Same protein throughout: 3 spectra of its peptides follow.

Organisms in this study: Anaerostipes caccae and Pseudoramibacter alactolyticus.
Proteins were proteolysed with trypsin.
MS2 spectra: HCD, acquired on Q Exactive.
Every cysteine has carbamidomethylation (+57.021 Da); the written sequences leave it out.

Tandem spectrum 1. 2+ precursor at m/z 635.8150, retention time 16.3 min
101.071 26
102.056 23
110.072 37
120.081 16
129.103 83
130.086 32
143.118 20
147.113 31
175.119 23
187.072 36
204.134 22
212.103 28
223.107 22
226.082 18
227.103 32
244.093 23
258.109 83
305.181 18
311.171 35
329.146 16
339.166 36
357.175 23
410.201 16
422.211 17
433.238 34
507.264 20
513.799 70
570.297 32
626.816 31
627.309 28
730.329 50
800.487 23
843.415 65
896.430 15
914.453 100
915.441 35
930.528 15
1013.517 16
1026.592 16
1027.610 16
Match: EGAVAICHGATGK 0.99
Ions assigned: y1 = 147.113, y2 = 204.134, y3 = 305.181, y5 = 433.238, y6 = 570.297, y7 = 730.329, y8 = 843.415, y8^2 = 422.211, y9 = 914.453, y10 = 1013.517, y10^2 = 507.264, b2 = 187.072, b3 = 258.109, b4 = 357.175, y1-18 = 129.103, y1-17 = 130.086, y9-18 = 896.430, b4-18 = 339.166, b5-18 = 410.201, a1 = 102.056, parent-18^2 = 626.816, H immonium = 110.072

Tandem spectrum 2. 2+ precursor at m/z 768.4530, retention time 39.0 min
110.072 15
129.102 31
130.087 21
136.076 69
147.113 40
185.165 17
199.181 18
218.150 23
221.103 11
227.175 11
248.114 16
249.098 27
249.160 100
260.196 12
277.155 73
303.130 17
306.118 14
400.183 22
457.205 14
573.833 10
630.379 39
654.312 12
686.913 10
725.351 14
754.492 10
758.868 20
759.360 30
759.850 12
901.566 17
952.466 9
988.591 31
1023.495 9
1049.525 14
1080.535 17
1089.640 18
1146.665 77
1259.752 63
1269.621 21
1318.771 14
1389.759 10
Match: YLLGTSFARPVIAK 0.99
Ions assigned: y1 = 147.113, y2 = 218.150, y7 = 754.492, y8 = 901.566, y9 = 988.591, y10 = 1089.640, y11 = 1146.665, y11^2 = 573.833, y12 = 1259.752, y12^2 = 630.379, y13^2 = 686.913, b2 = 277.155, b12 = 1318.771, y1-18 = 129.102, y1-17 = 130.087, a2 = 249.160, internal-LL-28 = 199.181, internal-LL = 227.175, Y immonium = 136.076

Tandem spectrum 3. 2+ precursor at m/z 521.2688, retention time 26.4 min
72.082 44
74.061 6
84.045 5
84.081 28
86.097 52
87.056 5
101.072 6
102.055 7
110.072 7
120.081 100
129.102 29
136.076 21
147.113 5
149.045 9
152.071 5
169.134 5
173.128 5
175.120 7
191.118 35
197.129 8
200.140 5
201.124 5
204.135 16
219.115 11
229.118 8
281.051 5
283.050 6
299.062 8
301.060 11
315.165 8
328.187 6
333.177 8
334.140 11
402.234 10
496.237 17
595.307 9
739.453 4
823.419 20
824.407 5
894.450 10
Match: FADLVYEGK 0.99
Ions assigned: y1 = 147.113, y2 = 204.135, y3 = 333.177, y4 = 496.237, y5 = 595.307, y7 = 823.419, y8 = 894.450, b2 = 219.115, b3 = 334.140, y1-18 = 129.102, y3-18 = 315.165, a2 = 191.118, internal-DL-28 = 201.124, internal-DL = 229.118, internal-DLV = 328.187, V immonium = 72.082, E-18 immonium = 84.045, K-17 immonium = 84.081, L/I immonium = 86.097, E immonium = 102.055, F immonium = 120.081, Y immonium = 136.076

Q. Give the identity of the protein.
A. Argininosuccinate synthase (argG, B0MCF7, Anaerostipes caccae).

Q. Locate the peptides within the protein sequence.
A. YLLGTSFARPVIAK (86-99), EGAVAICHGATGK (108-120), FADLVYEGK (311-319).

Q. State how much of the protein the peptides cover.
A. The peptides include 36 of the 405 residues of the protein (9%).